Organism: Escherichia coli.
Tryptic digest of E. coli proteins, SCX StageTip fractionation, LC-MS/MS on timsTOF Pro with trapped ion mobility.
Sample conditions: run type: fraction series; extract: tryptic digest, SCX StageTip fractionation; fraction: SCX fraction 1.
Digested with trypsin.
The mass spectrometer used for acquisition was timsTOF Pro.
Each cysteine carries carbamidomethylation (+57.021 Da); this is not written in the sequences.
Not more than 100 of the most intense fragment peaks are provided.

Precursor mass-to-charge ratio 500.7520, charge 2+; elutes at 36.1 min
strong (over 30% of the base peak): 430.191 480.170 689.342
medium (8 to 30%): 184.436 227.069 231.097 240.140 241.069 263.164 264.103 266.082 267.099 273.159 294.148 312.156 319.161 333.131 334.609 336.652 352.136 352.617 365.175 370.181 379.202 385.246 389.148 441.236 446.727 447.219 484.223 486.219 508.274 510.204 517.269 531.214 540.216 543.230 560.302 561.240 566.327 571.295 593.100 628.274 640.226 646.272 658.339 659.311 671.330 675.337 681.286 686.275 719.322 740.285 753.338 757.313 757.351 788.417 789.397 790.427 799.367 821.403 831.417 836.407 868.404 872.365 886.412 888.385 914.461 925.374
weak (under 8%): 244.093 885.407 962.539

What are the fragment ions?
y(3) 319.161, y(4) 447.219, y(5) 560.302, y(6) 689.342, y(7) 788.417, b(3) 312.156, y(4)-NH3 430.191, y(6)-H2O 671.330, b(3)-H2O 294.148, internal EIQD 486.219

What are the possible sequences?
[Gln->pyro-Glu]-QTVEIQDGK
Chance of being right: 99%

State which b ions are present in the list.
b3.

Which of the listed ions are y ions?
y3, y4, y5, y6 and y7.